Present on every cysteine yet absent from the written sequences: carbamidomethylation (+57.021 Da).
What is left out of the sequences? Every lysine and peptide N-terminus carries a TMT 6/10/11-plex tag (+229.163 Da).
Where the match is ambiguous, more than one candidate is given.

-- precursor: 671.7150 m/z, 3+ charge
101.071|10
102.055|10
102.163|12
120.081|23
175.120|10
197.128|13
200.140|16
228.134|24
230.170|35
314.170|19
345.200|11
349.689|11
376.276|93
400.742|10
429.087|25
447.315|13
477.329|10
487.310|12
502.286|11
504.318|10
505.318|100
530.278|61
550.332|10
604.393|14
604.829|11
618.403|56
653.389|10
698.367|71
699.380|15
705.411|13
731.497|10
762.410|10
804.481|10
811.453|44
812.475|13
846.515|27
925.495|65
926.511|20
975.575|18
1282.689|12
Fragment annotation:
mz,ion
102.055,imm. E
200.140,int(LN-CO)
228.134,int(LN)
230.170,cleaved tag
345.200,b1
376.276,y1
487.310,y2-H2O
502.286,a3
505.318,y2
530.278,b3
618.403,y3
698.367,b5
811.453,b6
846.515,y5
925.495,b7
Interpretation: DNAPALNIEDLIEK
ID confidence: firm, 99%
Modifications: only the fixed ones
Elemental formula: C83[13C]8H151N19[15N]2O29
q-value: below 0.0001
Neutral mass: 2012.123 Da
Stretches of unproven order: N2-A3, P4-A5, I8-E9, D10-L11

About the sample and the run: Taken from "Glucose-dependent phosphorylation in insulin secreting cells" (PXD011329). Sampled organism(s): Rattus norvegicus. Sample conditions: strain: INS-1E; material: cell lysate; medium: Krebs-Ringer bicarbonate HEPES buffer; multiplexed conditions: high glucose 16.7 mM and low glucose 2.5 mM at 5, 30 and 60 min. Proteolysis was carried out with trypsin. Data acquired on LTQ Orbitrap Elite.